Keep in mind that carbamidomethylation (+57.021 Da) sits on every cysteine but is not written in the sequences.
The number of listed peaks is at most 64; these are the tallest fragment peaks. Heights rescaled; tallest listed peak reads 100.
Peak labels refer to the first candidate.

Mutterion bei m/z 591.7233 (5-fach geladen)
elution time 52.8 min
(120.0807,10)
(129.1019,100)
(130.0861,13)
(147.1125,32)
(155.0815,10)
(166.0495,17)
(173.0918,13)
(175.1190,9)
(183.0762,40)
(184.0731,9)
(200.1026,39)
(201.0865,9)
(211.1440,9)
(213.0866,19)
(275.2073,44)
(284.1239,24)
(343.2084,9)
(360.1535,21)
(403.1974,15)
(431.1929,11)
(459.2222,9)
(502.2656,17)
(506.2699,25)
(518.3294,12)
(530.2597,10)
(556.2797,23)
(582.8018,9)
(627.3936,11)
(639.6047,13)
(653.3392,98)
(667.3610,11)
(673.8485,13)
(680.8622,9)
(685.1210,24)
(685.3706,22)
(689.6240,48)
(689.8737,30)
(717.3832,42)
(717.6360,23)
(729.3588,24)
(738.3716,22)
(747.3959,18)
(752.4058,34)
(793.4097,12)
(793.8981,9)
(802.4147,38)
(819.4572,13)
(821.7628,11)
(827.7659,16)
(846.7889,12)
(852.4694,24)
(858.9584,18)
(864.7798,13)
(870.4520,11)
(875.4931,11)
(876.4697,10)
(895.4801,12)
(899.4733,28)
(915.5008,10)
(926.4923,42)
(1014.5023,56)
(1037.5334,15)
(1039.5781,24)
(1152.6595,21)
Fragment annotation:
- y1, 147.11
- y2, 275.21
- y4, 518.33
- y6, 747.40
- y7, 875.49
- y11 2+, 673.85
- y12 2+, 738.37
- y13 2+, 802.41
- y14 2+, 858.96
- y15 2+, 915.50
- y21 3+, 852.47
- y22 3+, 895.48
- b2, 200.10
- y1-H2O, 129.10
- y1-NH3, 130.09
- y12-H2O 2+, 729.36
- y13-H2O 2+, 793.41
- y13-NH3 2+, 793.90
- b2-NH3, 183.08
Best match: AQAEVDRLLEILKEVENEKNDKDKK 99%
Intensity explained: 35%; Observed mass: 2953.580 Da

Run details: The sample originates from Homo sapiens. Experimental condition: clinical group: histologically normal; time: fetal; material: testis; extract: basic reversed-phase peptide fractionation; method: basic reversed-phase fractionation, LTQ Orbitrap Elite; fraction: 27. The peptides come from proteins digested with trypsin. MS/MS fragmentation: HCD.